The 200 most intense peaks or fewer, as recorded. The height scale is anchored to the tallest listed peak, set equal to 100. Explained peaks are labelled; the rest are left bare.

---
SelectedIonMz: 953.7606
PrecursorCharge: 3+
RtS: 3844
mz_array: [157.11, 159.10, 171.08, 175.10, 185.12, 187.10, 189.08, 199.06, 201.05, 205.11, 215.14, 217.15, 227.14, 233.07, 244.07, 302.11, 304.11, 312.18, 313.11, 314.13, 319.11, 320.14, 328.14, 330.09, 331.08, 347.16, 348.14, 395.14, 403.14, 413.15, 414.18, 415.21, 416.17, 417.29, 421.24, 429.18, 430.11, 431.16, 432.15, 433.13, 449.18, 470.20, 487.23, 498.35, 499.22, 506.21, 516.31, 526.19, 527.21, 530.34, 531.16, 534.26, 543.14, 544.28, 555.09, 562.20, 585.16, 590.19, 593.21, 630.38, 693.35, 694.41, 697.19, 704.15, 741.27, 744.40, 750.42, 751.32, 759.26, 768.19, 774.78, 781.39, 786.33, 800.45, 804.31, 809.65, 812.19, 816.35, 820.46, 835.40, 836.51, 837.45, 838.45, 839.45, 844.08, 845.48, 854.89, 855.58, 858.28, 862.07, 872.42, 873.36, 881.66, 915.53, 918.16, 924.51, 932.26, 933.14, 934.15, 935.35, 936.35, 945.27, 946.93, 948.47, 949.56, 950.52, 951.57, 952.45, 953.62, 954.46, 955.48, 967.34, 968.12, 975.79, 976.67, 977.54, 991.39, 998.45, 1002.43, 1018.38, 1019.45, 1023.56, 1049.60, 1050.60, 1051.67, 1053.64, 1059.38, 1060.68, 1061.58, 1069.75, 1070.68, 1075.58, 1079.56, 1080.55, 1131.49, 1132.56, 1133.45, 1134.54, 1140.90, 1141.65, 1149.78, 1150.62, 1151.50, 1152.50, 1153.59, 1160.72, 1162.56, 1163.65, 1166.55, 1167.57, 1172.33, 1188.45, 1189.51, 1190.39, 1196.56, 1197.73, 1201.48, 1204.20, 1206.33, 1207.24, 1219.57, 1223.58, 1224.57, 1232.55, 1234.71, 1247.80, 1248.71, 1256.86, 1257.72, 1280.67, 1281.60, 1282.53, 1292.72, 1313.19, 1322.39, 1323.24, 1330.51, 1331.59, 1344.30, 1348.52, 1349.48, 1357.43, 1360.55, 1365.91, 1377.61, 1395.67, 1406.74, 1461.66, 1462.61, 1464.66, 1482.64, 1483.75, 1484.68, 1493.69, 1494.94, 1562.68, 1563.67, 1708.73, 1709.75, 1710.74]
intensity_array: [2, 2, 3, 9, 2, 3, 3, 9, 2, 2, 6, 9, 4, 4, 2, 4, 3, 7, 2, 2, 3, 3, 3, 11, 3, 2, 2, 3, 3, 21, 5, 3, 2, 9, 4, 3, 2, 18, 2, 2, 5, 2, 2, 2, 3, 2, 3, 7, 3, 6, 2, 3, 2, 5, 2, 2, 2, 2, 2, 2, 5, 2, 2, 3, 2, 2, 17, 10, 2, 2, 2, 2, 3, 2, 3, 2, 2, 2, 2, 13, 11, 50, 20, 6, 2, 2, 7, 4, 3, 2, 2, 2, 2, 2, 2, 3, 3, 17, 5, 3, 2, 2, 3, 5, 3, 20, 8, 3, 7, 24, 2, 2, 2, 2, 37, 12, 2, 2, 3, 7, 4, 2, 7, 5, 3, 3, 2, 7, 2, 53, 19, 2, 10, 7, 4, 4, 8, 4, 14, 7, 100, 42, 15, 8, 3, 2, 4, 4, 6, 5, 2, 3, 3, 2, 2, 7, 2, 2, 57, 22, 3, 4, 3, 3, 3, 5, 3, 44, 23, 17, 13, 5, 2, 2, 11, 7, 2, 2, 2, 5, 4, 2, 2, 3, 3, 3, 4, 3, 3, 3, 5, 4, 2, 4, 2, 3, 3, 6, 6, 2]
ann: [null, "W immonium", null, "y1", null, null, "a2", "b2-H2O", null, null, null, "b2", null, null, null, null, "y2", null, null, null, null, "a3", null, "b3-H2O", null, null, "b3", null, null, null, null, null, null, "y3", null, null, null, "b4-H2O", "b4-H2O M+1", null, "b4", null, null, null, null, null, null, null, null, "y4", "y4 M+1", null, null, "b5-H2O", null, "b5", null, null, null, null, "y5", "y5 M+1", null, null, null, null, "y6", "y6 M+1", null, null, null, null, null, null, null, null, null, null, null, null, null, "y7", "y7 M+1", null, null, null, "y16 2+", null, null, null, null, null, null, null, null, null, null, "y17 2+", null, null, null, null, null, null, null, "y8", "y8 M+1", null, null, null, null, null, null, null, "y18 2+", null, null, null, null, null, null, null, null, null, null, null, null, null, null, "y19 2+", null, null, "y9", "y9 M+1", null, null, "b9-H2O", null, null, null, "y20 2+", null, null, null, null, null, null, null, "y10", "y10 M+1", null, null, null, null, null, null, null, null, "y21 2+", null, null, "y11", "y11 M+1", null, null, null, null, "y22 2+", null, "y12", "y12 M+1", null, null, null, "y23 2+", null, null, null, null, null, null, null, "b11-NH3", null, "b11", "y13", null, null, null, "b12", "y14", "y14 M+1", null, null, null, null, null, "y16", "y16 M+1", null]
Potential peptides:
1. ESMTLC[+57.0215]WSRPESDGGSEISGYIIER: 0.90
Modifications: carbamidomethylation on C6 | Chemical formula: C120H187N33O44S2 | Precursor error: -8.8 ppm | Bond coverage: 22 of 24 | Protein: Titin (TTN, Q8WZ42) | Taxon: Homo sapiens | Neutral mass: 2858.260 Da | Order not shown by the fragments: E1-S2, P10-E11

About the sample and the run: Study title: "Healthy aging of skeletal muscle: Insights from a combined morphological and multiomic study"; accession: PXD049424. Organism of origin: Homo sapiens. The sample: material: skeletal muscle biopsy; clinical group: healthy (no neuromuscular disorder); extract: whole tissue protein lysate, tryptic digest. The proteins underwent trypsin digestion. The spectra come from Orbitrap Fusion Lumos, and fragmentation was by HCD. Fragment masses are of low resolution, good to about 0.5 m/z.